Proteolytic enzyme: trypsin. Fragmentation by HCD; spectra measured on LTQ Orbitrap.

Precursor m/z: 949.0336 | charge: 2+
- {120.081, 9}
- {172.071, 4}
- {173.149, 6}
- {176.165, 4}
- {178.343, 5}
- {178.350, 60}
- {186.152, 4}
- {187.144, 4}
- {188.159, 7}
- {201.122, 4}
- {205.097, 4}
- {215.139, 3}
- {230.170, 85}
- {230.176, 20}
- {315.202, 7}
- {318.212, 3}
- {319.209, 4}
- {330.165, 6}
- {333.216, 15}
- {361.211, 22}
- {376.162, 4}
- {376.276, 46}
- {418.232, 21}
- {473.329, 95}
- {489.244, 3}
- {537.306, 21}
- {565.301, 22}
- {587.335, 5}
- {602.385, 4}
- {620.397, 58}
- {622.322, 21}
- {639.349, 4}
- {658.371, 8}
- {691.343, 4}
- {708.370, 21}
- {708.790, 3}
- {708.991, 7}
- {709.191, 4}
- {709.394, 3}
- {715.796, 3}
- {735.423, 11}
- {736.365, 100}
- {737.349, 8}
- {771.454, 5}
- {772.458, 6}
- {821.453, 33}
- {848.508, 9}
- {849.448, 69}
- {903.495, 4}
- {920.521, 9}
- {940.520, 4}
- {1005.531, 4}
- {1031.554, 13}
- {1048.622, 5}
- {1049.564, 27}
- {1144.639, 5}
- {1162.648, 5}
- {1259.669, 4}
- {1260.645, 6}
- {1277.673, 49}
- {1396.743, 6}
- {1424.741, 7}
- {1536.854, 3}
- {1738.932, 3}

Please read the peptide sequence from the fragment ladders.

At charge 2+, a precursor m/z of 949.0336 gives a neutral mass of 1896.053 Da.

y ladder, read from the C-terminal end, beginning with water plus a proton (19.018):
y1 376.276: +357.258 = K(+229.16)
y2 473.329: +97.053 = P
y3 620.397: +147.068 = F
y4 735.423: +115.026 = D
y5 848.508: +113.085 = L/I
y7 1048.622: +200.114 = a gap, perhaps L/I + S, or T + V
y 1536.854: +488.232 = an unresolved gap
Spacing between the final y ion and MH+: 360.21 = M with the terminal +229.16

Reading from the N-terminal end, the b series starts at a proton (1.007):
b1 361.211: +360.204 = M with the terminal +229.16
b2 418.232: +57.021 = G
b3 565.301: +147.069 = F
b4 622.322: +57.021 = G
b5 736.365: +114.043 = N
b6 849.448: +113.083 = L/I
b8 1049.564: +200.116 = a gap, perhaps L/I + S, or T + V
b9 1162.648: +113.084 = L/I
b10 1277.673: +115.025 = D
b11 1424.741: +147.068 = F
Gap from the last b ion to MH+ - H2O: 454.31 = a gap, perhaps K(+229.16) + P

These singly charged ions give only part of the sequence: [TMT6plex]-MGFGNL[gap 200.116]LDFPK[TMT6plex]. L stands for leucine or isoleucine, which have the same mass.

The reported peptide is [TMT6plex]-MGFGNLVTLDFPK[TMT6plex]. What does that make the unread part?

200.116 Da is VT, whose residues add up to 200.116.
Total: 1896.058 Da calculated, 1896.053 Da from the precursor.

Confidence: near certain
Labelled peaks: 120.081: immonium F | 172.071: GN internal | 187.144: TL-CO internal | 201.122: VT internal | 205.097: GF internal | 215.139: TL internal | 230.170: whole tag | 330.165: TLD internal | 333.216: a1+ | 361.211: b1+ | 376.162: GFGN internal | 376.276: y1+ | 418.232: b2+ | 473.329: y2+ | 537.306: a3+ | 565.301: b3+ | 602.385: y3-H2O+ | 620.397: y3+ | 622.322: b4+ | 658.371: y10-NH3++ | 708.370: a5+ | 735.423: y4+ | 736.365: b5+ | 821.453: a6+ | 848.508: y5+ | 849.448: b6+ | 940.520: parent-NH3++ | 1031.554: b8-H2O+ | 1048.622: y7+ | 1049.564: b8+ | 1144.639: b9-H2O+ | 1162.648: b9+ | 1259.669: b10-H2O+ | 1260.645: b10-NH3+ | 1277.673: b10+ | 1396.743: a11+ | 1424.741: b11+ | 1536.854: y12+